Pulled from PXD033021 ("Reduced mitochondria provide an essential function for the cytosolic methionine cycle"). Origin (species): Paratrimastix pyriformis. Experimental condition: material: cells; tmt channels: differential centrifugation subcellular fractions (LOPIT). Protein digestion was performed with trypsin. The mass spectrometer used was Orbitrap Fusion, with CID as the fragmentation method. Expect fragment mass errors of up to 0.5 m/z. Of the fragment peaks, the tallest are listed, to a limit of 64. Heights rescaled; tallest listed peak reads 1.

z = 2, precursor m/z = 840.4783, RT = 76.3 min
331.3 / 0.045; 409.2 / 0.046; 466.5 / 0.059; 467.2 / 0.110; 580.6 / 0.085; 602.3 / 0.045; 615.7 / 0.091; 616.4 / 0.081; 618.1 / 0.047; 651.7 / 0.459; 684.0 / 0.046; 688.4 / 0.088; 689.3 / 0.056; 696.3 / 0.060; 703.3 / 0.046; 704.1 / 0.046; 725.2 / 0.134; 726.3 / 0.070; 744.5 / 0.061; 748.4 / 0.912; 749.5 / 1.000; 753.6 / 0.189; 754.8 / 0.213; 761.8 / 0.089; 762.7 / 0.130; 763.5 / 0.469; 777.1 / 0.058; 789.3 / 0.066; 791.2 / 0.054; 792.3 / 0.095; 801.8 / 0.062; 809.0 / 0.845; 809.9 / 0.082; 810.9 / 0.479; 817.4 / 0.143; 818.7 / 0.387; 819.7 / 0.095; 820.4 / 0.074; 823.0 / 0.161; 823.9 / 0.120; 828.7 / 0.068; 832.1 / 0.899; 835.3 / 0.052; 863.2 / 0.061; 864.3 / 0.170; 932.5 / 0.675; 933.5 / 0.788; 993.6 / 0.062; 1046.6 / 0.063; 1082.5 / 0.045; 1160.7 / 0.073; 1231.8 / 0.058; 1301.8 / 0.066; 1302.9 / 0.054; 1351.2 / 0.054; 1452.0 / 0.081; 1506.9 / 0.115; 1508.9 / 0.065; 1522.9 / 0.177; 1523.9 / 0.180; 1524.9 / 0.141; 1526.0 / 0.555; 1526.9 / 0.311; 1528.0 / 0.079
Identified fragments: 748.4 y7, 863.2 y8 +D, 331.3 b1 +(tmt)-T, 688.4 b2 +K(tmt), 817.4 b3 +E, 932.5 b4 +D, 580.6 b6^2 +LN, 615.7 b7^2 +A, 1301.8 b8 +A, 651.7 b8^2, 753.6 b10^2 +FG, 618.1 y6-NH3, 1302.9 b8 13C
Best match: (tmt)-TK(tmt)EDLNAAFGR (99%)
Modifications: a TMT 6/10/11-plex tag on the N-terminus and a TMT 6/10/11-plex tag on K2 | Share of listed intensity explained: 24% | Bond coverage: 8 of 10 | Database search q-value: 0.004 | Organism: Paratrimastix pyriformis | Precursor neutral mass: 1678.942 Da | Residues whose order the peaks leave open: L5-N6, F9-G10